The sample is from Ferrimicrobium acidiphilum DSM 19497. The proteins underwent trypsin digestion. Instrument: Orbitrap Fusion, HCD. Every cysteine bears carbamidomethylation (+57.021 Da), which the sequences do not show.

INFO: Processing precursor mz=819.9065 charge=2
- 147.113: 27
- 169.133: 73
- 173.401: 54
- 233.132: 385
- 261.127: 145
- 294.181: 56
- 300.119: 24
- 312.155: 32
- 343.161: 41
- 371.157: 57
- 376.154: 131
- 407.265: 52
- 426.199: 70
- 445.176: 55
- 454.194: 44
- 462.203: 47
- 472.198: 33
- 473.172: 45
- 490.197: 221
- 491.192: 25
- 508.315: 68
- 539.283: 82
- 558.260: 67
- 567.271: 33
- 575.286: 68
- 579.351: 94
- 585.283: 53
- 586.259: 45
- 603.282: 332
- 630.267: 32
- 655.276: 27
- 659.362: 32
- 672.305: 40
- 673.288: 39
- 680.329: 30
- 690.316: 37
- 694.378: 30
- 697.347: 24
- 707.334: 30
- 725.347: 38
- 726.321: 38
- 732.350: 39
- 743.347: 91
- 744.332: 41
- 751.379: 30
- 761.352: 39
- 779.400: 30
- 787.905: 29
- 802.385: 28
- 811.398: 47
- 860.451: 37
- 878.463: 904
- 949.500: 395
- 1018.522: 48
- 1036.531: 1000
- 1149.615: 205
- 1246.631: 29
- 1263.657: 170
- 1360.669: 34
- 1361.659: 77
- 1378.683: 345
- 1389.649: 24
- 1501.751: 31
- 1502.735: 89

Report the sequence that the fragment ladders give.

A neutral mass of 1637.798 Da follows from the precursor at m/z 819.9065 with charge 2+.

y series, C-terminal end first, starting from the mass of water plus a proton (19.018):
y1 147.113: +128.095 = K
y2 294.181: +147.068 = F
y3 407.265: +113.084 = L/I
y4 508.315: +101.050 = T
y5 579.351: +71.036 = A
y6 694.378: +115.027 = D
y8 878.463: +184.085 = tentatively P + S, order unknown
y9 949.500: +71.037 = A
y10 1036.531: +87.031 = S
y11 1149.615: +113.084 = L/I
y12 1263.657: +114.042 = N
y13 1378.683: +115.026 = D
MH+ minus the last y ion: 260.12 = tentatively L/I + M(+15.99), or P + Y, order unknown

Reading from the N-terminal end, the b series starts at a proton (1.007):
b2 261.127: +260.120 = tentatively L/I + M(+15.99), or P + Y, order unknown
b3 376.154: +115.027 = D
b4 490.197: +114.043 = N
b5 603.282: +113.085 = L/I
b6 690.316: +87.034 = S
b7 761.352: +71.036 = A

These singly charged ions give only part of the sequence: [260.120]DNLSA[184.085]DATLFK. Read L as L or I.

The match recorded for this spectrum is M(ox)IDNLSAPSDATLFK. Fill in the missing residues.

260.120 = M(ox)I (calculated 260.119)
184.085 = PS (calculated 184.085)
Calculated mass 1637.797 Da; observed 1637.798 Da.

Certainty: very strong
Marked peaks:
- 1036.531: y10
- 878.463: y8
- 949.500: y9
- 233.132: a2
- 1378.683: y13
- 603.282: b5
- 490.197: b4
- 1149.615: y11
- 1263.657: y12
- 261.127: b2
- 376.154: b3
- 579.351: y5
- 743.347: b7-H2O
- 539.283: b5-CH4SO
- 1361.659: y13-NH3
- 426.199: b4-CH4SO
- 508.315: y4
- 575.286: a5
- 371.157: internal-APSD
- 294.181: y2
- 407.265: y3
- 1018.522: y10-H2O
- 462.203: a4
- 811.398: p-NH3^2
- 473.172: b4-NH3
- 586.259: b5-NH3
- 343.161: internal-IDN
- 672.305: b6-H2O
- 673.288: b6-NH3
- 761.352: b7
- 690.316: b6
- 860.451: y8-H2O
- 1360.669: y13-H2O
- 312.155: b3-CH4SO
- 694.378: y6
- 1246.631: y12-NH3
- 787.905: p-CH4SO^2
- 147.113: y1
- 697.347: b7-CH4SO
- 300.119: internal-PSD